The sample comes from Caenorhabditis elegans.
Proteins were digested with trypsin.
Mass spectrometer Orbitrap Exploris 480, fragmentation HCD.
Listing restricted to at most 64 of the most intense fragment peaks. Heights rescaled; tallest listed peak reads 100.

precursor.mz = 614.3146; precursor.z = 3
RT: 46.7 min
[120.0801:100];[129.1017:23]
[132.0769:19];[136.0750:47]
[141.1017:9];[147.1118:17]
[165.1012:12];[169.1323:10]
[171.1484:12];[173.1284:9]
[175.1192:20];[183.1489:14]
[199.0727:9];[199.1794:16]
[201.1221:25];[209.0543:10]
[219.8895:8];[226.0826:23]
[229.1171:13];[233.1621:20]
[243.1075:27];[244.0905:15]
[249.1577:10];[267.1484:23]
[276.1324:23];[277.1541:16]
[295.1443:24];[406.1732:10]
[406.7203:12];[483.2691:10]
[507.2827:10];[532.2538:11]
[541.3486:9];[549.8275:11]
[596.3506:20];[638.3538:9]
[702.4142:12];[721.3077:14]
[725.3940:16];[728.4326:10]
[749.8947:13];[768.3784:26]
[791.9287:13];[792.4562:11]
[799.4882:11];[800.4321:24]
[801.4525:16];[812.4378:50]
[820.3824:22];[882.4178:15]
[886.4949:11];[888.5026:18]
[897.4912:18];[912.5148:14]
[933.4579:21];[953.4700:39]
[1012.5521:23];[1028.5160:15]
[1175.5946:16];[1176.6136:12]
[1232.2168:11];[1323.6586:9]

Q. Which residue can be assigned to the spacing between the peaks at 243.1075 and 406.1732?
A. Gap: 163.0657 | Match: tyrosine (Y) | Residue mass: 163.0633

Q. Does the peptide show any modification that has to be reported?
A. No reportable modification.

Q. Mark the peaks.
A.
mz,ion
120.0801,F immonium
136.0750,Y immonium
175.1192,y1
226.0826,b2-NH3
243.1075,b2
406.1732,b3
406.7203,y7^2
725.3940,y6
812.4378,y7
1012.5521,y9
1175.5946,y10

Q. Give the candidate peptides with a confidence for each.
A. NQYLFYTVSSLNHVR
Match probability: 99%

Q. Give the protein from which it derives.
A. Lipid droplet-associated hydrolase (CELE_F26A3.1, Q93595), residues 83 to 97.

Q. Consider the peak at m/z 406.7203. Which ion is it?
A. m/z 406.7203 is assigned as y7^2, that is, the last 7 residues (SSLNHVR), charge 2+.